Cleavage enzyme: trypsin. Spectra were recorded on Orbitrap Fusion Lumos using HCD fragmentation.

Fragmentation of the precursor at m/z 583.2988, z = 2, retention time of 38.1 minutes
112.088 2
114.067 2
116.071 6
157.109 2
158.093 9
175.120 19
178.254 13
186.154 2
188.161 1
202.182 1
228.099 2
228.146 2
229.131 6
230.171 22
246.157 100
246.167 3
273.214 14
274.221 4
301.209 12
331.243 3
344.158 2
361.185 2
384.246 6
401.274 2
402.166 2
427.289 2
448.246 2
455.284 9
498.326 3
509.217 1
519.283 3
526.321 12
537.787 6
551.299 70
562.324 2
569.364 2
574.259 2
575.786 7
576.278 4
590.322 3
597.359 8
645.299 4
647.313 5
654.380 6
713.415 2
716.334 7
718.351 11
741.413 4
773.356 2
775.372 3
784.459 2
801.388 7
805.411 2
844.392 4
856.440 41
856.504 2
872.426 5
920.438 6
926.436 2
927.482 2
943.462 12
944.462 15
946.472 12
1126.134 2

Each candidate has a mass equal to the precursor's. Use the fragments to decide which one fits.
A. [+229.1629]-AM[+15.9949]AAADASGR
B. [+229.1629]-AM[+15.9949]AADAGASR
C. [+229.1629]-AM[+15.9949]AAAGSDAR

C

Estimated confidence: very strong, 99%
Identified fragments: 175.12 [y1]; 246.16 [y2]; 361.19 [y3]; 576.28 [y6]; 647.31 [y7]; 718.35 [y8]; 301.21 [b1]; 448.25 [b2]; 519.28 [b3]; 590.32 [b4]; 805.41 [b7]; 920.44 [b8]; 157.11 [y1-H2O]; 158.09 [y1-NH3]; 228.15 [y2-H2O]; 229.13 [y2-NH3]; 344.16 [y3-NH3]; 801.39 [y9-CH4SO]; 384.25 [b2-CH4SO]; 455.28 [b3-CH4SO]; 526.32 [b4-CH4SO]; 597.36 [b5-CH4SO]; 654.38 [b6-CH4SO]; 741.41 [b7-CH4SO]; 856.44 [b8-CH4SO]; 927.48 [b9-CH4SO]; 273.21 [a1]; 562.32 [a4]; 551.30 [precursor-CH4SO^2]; 112.09 [imm R-NH3]; 230.17 [cleaved tag]